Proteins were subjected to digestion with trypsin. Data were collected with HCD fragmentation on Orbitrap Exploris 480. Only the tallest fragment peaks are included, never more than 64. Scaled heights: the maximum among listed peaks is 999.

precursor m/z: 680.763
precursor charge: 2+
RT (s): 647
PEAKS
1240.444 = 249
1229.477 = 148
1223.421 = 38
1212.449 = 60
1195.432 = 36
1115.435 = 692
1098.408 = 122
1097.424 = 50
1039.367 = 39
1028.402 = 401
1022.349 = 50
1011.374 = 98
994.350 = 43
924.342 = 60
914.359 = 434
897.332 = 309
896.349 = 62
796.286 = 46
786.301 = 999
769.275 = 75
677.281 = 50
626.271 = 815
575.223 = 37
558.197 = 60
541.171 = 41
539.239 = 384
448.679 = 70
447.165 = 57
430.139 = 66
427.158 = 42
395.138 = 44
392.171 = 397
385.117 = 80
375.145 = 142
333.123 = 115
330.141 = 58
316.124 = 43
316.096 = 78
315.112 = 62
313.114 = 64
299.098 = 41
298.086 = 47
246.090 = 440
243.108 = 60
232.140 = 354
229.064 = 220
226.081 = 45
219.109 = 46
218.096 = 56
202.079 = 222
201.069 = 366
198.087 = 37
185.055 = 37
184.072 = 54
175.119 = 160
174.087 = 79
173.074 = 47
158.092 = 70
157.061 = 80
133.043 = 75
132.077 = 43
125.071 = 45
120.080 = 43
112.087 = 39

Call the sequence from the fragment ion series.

From precursor m/z 680.763 and charge 2+, the neutral mass comes to 1359.511 Da.

y series, reading in from the C-terminus, initial value water plus a proton (19.018):
y1 175.119: +156.101 = R
y2 232.140: +57.021 = G
y3 392.171: +160.031 = C(+57.02)
y4 539.239: +147.068 = F
y5 626.271: +87.032 = S
y6 786.301: +160.030 = C(+57.02)
y7 914.359: +128.058 = Q
y8 1028.402: +114.043 = N
y9 1115.435: +87.033 = S
y10 1229.477: +114.042 = N
From the end of the y ladder to the whole peptide (MH+): 131.04 = M

b ions read from the N-terminal end; the starting point is a proton (1.007):
b2 246.090: +245.083 = a gap, perhaps M + N
b3 333.123: +87.033 = S
b4 447.165: +114.042 = N
b5 575.223: +128.058 = Q

The matched sequence, MNSNQC(+57.02)SFC(+57.02)GR, has a theoretical mass of 1359.512 Da.

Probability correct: 0.99
Interpreted peaks: 175.12 -> y1 +R, 232.14 -> y2 +G, 392.17 -> y3 +C(+57.02), 539.24 -> y4 +F, 626.27 -> y5 +S, 786.30 -> y6 +C(+57.02), 914.36 -> y7 +Q, 1028.40 -> y8 +N, 1115.44 -> y9 +S, 1229.48 -> y10 +N, 246.09 -> b2 +MN, 333.12 -> b3 +S, 447.17 -> b4 +N, 575.22 -> b5 +Q, 158.09 -> y1-NH3, 375.15 -> y3-NH3, 769.28 -> y6-NH3, 896.35 -> y7-H2O, 897.33 -> y7-NH3, 448.68 -> y7-H2O^2, 1011.37 -> y8-NH3, 1097.42 -> y9-H2O, 1098.41 -> y9-NH3, 1212.45 -> y10-NH3, 229.06 -> b2-NH3, 315.11 -> b3-H2O, 316.10 -> b3-NH3, 430.14 -> b4-NH3, 558.20 -> b5-NH3, 218.10 -> a2, 243.11 -> int(NQ), 316.12 -> int(NSN), 330.14 -> int(SNQ), 395.14 -> int(C(+57.02)SF), 112.09 -> imm(R-NH3), 120.08 -> imm(F), 133.04 -> imm(C(cam))